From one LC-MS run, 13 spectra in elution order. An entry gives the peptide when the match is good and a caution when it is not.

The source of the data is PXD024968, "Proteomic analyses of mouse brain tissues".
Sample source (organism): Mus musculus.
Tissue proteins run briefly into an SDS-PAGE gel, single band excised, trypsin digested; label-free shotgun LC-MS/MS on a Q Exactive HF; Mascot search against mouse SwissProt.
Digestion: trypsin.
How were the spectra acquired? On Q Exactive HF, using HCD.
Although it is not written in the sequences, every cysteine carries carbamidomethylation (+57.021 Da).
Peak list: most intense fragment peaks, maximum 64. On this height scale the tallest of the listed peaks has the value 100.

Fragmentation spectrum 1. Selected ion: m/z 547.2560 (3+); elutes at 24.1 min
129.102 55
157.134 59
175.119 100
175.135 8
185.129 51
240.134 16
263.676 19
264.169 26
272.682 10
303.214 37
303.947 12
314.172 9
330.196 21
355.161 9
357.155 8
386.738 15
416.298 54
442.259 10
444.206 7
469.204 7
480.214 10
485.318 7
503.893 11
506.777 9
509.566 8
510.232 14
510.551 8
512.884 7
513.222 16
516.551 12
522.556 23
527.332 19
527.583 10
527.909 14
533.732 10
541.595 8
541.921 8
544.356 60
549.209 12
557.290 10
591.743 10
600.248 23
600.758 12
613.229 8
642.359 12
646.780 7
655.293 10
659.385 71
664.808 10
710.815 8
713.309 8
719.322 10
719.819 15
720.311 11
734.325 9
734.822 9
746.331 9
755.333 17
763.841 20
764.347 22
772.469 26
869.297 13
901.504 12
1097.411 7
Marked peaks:
- 157.134: a2
- 175.119: y1
- 185.129: b2
- 264.169: y4-NH3^2+
- 272.682: y4^2+
- 303.214: y2
- 314.172: b3
- 330.196: y5^2+
- 386.738: y6^2+
- 416.298: y3
- 444.206: internal AEKD
- 527.332: y4-NH3
- 544.356: y4
- 557.290: b5
- 642.359: y5-NH3
- 659.385: y5
- 719.322: y11-H2O^2+
- 719.819: y11-H2O^2+ 13C
- 763.841: y12^2+
- 764.347: y12^2+ 13C
- 772.469: y6
- 901.504: y7
Possible sequences:
* IAEKDEEIDQLKR plus an iron(III) ion in place of three protons (+52.911 Da), site not determined (prob. 0.90)

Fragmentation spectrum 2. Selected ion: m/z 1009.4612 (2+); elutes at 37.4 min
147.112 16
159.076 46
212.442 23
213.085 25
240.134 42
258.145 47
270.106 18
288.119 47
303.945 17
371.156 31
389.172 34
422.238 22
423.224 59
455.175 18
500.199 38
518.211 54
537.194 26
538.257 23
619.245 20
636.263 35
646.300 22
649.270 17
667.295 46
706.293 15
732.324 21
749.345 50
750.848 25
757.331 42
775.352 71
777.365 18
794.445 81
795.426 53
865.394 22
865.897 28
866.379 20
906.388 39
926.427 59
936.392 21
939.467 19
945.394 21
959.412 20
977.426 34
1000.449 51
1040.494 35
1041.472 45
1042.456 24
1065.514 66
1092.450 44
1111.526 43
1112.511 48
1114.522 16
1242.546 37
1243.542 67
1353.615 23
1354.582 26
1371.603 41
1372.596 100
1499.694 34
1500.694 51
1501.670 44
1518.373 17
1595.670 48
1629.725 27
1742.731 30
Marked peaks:
- 147.112: y1
- 159.076: b2
- 258.145: y2-H2O
- 270.106: b3-H2O
- 288.119: b3
- 371.156: b4-H2O
- 389.172: b4
- 423.224: y3
- 500.199: b5-H2O
- 518.211: b5
- 646.300: b6
- 750.848: y12^2+
- 757.331: b7-H2O
- 775.352: b7
- 865.897: y14^2+
- 906.388: b8
- 936.392: b16^2+
- 959.412: b9-H2O
- 977.426: b9
- 1000.449: parent-H2O^2+
- 1041.472: y8
- 1112.511: y9
- 1243.542: y10
- 1354.582: y11-H2O
- 1372.596: y11
- 1500.694: y12
- 1595.670: b14
- 1629.725: y13
- 1742.731: b15
Possible sequences:
* SAETEKEMATMKEEFQ(+0.98)K (prob. 0.95)
Calculated mass: 2016.9020 Da | Precursor error: +2.9 ppm | Bonds covered: 11 of 16

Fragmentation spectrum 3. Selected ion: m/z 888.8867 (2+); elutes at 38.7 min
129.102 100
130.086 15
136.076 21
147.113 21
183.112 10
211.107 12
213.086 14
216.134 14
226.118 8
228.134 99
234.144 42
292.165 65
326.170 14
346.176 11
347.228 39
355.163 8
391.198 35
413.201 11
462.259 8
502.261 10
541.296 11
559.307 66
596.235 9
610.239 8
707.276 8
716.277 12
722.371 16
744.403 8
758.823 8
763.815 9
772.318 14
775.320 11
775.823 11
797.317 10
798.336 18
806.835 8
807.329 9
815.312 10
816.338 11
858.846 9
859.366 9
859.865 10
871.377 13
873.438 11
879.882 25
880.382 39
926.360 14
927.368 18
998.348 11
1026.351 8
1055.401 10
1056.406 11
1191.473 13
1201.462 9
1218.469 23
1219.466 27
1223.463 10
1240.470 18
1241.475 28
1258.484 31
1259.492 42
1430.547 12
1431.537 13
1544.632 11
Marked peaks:
- 129.102: y1-H2O
- 130.086: y1-NH3
- 136.076: imm Y
- 147.113: y1
- 211.107: b2-NH3
- 213.086: internal PD
- 216.134: y2-H2O
- 226.118: internal PQ
- 228.134: b2
- 234.144: y2
- 292.165: internal YK
- 326.170: internal PDL
- 347.228: y3
- 391.198: b3
- 413.201: internal PDLS
- 462.259: y4
- 502.261: b4-NH3
- 541.296: y5-H2O
- 559.307: y5
- 722.371: y6
- 744.403: b6
- 763.815: b12-NH3^2+
- 772.318: b12^2+
- 775.320: y12^2+
- 775.823: y12^2+ 13C
- 806.835: b13-H2O^2+
- 807.329: b13-NH3^2+
- 879.882: parent-H2O^2+
- 880.382: parent-NH3^2+
- 926.360: b7
- 1055.401: b8
- 1056.406: b8 13C
- 1218.469: b9
- 1219.466: b9 13C
- 1240.470: y10-H2O
- 1258.484: y10
- 1259.492: y10 13C
- 1430.547: b11
Possible sequences:
* LNYKPQEEYPDLSK and an iron(III) ion in place of three protons (+52.911 Da), position not fixed by the fragments (prob. 0.90)
Protein's organism: Mus musculus

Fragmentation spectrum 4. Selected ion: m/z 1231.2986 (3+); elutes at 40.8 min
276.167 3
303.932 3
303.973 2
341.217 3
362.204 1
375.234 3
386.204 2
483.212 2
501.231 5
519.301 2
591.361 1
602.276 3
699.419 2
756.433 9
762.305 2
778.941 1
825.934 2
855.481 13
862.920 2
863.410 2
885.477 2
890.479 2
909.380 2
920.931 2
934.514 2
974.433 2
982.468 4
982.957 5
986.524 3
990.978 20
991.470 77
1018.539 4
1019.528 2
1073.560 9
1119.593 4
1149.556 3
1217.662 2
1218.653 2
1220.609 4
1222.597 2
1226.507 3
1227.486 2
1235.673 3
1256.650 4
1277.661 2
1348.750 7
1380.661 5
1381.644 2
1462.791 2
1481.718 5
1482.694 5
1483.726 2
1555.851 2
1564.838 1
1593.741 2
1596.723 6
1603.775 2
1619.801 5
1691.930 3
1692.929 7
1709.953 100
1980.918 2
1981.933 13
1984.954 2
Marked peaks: no ion series assigned
Possible sequences: none found

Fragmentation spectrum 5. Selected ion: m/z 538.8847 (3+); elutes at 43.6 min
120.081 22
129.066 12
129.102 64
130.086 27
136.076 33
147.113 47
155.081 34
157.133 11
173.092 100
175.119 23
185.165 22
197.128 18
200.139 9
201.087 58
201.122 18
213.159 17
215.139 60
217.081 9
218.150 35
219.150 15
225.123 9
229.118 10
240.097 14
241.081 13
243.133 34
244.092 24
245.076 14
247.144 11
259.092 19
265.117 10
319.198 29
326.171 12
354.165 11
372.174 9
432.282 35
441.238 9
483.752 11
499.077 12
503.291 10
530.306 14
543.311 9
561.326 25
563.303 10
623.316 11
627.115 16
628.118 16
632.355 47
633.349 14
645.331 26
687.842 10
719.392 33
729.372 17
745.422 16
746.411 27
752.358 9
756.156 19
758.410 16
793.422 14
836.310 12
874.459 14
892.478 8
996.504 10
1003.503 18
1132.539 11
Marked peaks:
- 129.102: y1-H2O
- 130.086: y1-NH3
- 147.113: y1
- 173.092: a2
- 200.139: y2-H2O
- 201.087: b2
- 201.122: y2-NH3
- 218.150: y2
- 319.198: y3
- 354.165: internal EEI-H2O
- 372.174: internal EEI
- 432.282: y4
- 543.311: y5-H2O
- 561.326: y5
- 627.115: b5
- 632.355: y6
- 729.372: y7-NH3
- 746.411: y7
- 756.156: b6
Possible sequences:
* AEDEEEINAELTAK with an iron(III) ion in place of three protons (+52.911 Da) (unlocalised) (prob. 0.90)

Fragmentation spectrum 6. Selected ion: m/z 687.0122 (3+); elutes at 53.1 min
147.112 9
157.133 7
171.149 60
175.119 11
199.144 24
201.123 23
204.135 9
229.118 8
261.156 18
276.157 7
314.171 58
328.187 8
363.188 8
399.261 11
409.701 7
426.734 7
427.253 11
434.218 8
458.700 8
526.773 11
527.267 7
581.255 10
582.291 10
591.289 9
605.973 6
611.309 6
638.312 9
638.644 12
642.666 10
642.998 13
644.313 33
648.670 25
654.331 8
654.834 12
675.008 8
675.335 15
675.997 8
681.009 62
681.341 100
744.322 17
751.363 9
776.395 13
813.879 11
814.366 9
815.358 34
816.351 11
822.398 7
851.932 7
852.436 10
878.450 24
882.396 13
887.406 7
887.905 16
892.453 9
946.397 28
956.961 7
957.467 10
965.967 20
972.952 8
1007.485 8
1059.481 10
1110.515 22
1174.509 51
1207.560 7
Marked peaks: no ion series assigned
Possible sequences: no reliable match

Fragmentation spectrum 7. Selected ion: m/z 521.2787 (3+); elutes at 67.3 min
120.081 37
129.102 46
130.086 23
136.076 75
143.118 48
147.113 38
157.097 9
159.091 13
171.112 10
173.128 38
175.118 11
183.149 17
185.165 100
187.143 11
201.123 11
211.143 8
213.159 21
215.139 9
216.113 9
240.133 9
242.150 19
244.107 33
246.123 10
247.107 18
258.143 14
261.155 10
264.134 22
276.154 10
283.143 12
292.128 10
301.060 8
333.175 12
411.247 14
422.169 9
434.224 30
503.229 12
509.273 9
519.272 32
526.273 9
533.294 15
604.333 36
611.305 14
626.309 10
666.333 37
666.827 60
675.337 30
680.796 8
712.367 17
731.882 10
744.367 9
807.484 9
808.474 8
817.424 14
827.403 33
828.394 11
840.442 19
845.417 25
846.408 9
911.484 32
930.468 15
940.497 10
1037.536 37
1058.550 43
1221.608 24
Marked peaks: no ion series assigned
Possible sequences: unknown

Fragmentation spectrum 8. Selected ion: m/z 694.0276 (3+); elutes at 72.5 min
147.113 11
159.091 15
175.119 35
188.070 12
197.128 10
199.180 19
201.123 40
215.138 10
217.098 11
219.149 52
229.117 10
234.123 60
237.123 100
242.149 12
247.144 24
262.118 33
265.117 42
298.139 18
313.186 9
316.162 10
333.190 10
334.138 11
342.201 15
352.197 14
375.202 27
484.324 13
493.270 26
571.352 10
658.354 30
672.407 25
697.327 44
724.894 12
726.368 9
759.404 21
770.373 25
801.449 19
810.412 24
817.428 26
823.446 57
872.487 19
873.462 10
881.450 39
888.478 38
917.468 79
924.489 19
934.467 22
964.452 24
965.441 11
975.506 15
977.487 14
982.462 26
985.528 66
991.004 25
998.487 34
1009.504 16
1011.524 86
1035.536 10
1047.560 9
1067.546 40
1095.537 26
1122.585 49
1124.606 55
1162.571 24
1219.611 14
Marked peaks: no ion series assigned
Possible sequences: none found

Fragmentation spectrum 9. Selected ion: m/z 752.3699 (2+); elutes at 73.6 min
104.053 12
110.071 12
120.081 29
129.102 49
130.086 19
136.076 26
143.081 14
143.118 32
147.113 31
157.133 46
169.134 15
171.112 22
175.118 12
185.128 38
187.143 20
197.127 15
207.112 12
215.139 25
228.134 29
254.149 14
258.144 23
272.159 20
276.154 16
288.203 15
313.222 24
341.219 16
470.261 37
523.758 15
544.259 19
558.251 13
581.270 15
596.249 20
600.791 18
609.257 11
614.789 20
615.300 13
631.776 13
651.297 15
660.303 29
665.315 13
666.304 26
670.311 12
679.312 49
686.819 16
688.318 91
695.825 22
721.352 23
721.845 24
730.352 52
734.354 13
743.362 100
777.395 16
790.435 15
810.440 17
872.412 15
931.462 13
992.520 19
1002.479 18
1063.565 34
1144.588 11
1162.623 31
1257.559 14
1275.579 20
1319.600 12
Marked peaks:
- 129.102: y1-H2O
- 130.086: y1-NH3
- 136.076: imm Y
- 147.113: y1
- 157.133: a2
- 185.128: b2
- 254.149: b3-H2O
- 258.144: y2-H2O
- 272.159: b3
- 276.154: y2
- 523.758: y8^2+
- 581.270: y9^2+
- 651.297: y11-H2O^2+
- 660.303: y11^2+
- 686.819: y12-H2O^2+
- 695.825: y12^2+
- 743.362: parent-H2O^2+
- 1319.600: y11
Possible sequences:
* LASADIETYLLEK with a potassium ion in place of a proton (+37.956 Da); the site is not settled (prob. 0.90)

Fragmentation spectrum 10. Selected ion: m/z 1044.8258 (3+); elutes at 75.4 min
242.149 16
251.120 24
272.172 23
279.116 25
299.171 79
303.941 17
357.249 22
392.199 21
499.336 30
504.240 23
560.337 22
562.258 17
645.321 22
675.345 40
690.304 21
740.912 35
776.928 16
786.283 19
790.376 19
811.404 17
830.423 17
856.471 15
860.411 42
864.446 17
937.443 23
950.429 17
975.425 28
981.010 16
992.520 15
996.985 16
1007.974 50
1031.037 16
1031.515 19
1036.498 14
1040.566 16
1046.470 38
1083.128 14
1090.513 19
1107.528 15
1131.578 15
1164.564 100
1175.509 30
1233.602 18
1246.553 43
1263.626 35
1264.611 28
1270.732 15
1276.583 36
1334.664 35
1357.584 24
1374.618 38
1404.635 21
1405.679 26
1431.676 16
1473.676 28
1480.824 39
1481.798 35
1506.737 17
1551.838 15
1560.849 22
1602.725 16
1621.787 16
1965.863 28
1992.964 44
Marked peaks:
- 242.149: internal GLA
- 299.171: internal VQA
- 504.240: y4
- 645.321: b11^2+
- 690.304: y6
- 830.423: b14^2+
- 860.411: y8
- 975.425: y9
- 1036.498: y19^2+
- 1046.470: y10
- 1175.509: y11
- 1246.553: y12
- 1357.584: y13-NH3
- 1374.618: y13
- 1473.676: y14
Possible sequences:
* MVALM(+15.99)QEKNDLQ(+0.98)LQVQAEADGLADAEER (prob. 0.40)
* M(+15.99)VALMQEKNDLQLQ(+0.98)VQAEADGLADAEER (prob. 0.35)
* M(+15.99)VALMQEKNDLQ(+0.98)LQVQAEADGLADAEER (prob. 0.05)
* another sequence or form (prob. 0.20)
Too few site-determining ions to place the modification firmly.

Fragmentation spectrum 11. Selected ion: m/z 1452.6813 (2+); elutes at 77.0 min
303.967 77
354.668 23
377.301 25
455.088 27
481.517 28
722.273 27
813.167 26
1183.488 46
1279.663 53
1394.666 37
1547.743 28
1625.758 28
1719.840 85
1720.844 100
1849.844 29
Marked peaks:
- 722.273: b6-H2O
- 1183.488: b9
- 1279.663: y12
- 1394.666: y13
- 1719.840: y16
- 1720.844: y16 13C
Possible sequences:
* DSCYLTWKEPLDDGGSVVTNYVVER selected as M+2 (prob. 0.60)
* another sequence or form (prob. 0.40)

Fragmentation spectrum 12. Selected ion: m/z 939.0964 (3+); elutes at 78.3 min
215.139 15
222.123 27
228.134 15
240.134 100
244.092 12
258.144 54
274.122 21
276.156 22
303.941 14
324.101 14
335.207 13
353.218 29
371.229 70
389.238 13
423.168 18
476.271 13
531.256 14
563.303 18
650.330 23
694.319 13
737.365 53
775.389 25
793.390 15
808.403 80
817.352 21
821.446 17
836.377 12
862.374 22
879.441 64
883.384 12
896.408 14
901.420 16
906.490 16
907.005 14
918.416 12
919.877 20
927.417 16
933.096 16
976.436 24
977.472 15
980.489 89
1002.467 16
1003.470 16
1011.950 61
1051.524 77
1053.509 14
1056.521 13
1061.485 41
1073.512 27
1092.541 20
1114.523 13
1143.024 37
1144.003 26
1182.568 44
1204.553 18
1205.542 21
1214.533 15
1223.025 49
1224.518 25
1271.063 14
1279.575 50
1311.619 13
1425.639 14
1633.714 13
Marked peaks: no ion series assigned
Possible sequences: unknown

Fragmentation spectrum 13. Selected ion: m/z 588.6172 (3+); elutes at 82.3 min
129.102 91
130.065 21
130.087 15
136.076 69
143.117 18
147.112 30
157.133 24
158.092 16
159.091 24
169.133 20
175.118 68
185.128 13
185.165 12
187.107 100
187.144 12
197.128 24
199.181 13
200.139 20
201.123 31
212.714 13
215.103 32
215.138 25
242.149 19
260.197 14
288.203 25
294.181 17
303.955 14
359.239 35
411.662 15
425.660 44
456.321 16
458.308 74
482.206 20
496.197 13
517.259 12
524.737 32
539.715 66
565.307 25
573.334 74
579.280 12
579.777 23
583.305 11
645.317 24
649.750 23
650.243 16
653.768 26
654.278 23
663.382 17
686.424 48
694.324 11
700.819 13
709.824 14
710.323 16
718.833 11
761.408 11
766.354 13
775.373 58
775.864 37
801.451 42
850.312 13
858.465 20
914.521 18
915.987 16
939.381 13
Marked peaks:
- 158.092: y1-NH3
- 175.118: y1
- 187.107: a2
- 215.103: b2
- 288.203: y2
- 359.239: y3
- 458.308: y4
- 573.334: y5
- 686.424: y6
- 709.824: y12-H2O^2+
- 710.323: y12-NH3^2+
- 718.833: y12^2+
- 775.373: y13^2+
- 801.451: y7
- 850.312: b7
- 914.521: y8
Possible sequences:
* DVLEEPEIDLDVALR, carrying a calcium ion in place of two protons (+37.947 Da) at an undetermined site (prob. 0.90)
Protein's organism: Mus musculus